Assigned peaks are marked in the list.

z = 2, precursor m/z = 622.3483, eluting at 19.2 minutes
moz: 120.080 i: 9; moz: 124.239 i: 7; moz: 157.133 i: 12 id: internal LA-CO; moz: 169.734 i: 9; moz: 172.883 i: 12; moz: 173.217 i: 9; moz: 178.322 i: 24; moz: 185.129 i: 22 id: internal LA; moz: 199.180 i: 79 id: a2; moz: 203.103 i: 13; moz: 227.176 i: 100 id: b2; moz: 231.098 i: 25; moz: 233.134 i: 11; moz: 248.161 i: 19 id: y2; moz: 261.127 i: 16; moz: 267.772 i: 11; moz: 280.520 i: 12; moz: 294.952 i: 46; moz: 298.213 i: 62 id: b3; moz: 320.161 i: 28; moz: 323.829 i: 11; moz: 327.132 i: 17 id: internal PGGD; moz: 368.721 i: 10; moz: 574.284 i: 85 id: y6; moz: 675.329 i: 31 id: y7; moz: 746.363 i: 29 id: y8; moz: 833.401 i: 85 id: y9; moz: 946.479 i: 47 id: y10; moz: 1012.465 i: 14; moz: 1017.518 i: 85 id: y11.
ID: ILALSATPGGDTK (0.99)
Molecular formula: C54H94N14O19 | Calculated monoisotopic mass: 1242.6820 Da | Cleavages seen: 7 of 12

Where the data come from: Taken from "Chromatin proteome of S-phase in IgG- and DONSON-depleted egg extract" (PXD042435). Organism: Xenopus laevis. The sample: material: egg extract replicating chromatin; fraction: band 03. The sample was digested using trypsin. Measurements were performed with Orbitrap Fusion Lumos as the instrument.